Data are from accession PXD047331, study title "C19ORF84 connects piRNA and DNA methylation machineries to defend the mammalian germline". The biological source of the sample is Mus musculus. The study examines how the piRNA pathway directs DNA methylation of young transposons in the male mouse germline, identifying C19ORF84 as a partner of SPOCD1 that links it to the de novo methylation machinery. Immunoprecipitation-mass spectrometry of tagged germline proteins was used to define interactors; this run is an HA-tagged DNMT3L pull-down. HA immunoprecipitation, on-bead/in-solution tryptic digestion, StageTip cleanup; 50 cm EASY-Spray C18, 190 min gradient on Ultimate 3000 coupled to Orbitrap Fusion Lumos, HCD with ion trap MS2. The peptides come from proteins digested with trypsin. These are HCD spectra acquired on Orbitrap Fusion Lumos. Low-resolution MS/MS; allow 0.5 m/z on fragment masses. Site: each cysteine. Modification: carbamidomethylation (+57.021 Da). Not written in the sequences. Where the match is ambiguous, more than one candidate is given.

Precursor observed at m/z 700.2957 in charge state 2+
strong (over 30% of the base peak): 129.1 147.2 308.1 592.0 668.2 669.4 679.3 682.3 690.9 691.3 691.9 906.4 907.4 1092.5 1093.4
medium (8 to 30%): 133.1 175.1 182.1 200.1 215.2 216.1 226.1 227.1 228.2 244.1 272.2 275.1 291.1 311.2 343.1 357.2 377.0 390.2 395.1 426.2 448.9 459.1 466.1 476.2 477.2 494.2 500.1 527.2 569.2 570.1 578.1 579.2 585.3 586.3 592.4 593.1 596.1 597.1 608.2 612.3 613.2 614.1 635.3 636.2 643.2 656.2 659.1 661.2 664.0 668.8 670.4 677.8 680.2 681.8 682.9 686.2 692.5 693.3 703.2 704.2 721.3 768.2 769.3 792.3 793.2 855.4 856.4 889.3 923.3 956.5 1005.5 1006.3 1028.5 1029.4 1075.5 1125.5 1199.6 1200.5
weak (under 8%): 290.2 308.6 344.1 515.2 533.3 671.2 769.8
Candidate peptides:
* CM(+15.99)SVNLSDSDKQ [99%]
Modifications: oxidation on M2
Error: +0.9 ppm
Intensity explained: 46%
Species: Mus musculus
Fragment matches: y1-H2O+ at 129.1, a1+ at 133.1, y1+ at 147.2, y2+ at 275.1, b2-H2O+ at 290.2, b2+ at 308.1, b3-H2O+ at 377.0, y3+ at 390.2, b3+ at 395.1, a4+ at 466.1, b4-H2O+ at 476.2, y4+ at 477.2, b4+ at 494.2, y5+ at 592.0, b5+ at 608.2, y6+ at 679.3, y6+ iso1 at 680.2, prec-H2O++ at 691.3, b6-H2O+ at 703.2, b6-NH3+ at 704.2, b6+ at 721.3, y7+ at 792.3, y7+ iso1 at 793.2, y8-NH3+ at 889.3, y8+ at 906.4, y8+ iso1 at 907.4, b8+ at 923.3, y9+ at 1005.5, y9+ iso1 at 1006.3, y10-NH3+ at 1075.5, y10+ at 1092.5, y10+ iso1 at 1093.4, b10+ at 1125.5